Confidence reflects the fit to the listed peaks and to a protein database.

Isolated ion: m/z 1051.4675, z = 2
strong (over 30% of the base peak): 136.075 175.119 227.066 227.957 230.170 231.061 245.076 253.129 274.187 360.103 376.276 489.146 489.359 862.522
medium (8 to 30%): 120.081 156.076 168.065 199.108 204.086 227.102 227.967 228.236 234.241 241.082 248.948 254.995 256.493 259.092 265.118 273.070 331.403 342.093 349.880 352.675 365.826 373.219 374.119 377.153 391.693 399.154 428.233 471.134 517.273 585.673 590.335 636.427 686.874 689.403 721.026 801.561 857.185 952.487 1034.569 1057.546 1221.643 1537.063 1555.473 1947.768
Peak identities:
y1 376.28
y2 489.36
y3 636.43
y5 862.52
y7 1034.57
b2 245.08
b3 360.10
b4 489.15
b2-H2O 227.07
b3-H2O 342.09
b4-H2O 471.13
internal PE-CO 199.11
internal PE 227.10
internal DD 231.06
internal EE-H2O 241.08
internal EE 259.09
internal YT 265.12
internal DEE 374.12
internal EGDP 399.15
F immonium 120.08
Y immonium 136.08
whole tag 230.17
Ranking:
- (ac)-SDDEEYTGEGDPEFIK(tmt) - high, 99%
Modifications: acetylation on the N-terminus and a TMT 6/10/11-plex tag on K16; Elemental formula: C88[13C]4H133N18[15N]O37; Error: -0.5 ppm; Share of listed intensity explained: 55%; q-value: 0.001

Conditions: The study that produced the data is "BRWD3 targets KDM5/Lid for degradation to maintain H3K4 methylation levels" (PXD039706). Species sampled: Drosophila melanogaster. Sample details: material: embryos; time: 18-24 h after egg laying; extract: anti-HA immunoprecipitation; mixed conditions: BRWD3-HA IP and Oregon-R control IP, 3 replicates each. Proteolytic enzyme: trypsin. The instrument in this experiment was Orbitrap Fusion; ions were fragmented by HCD.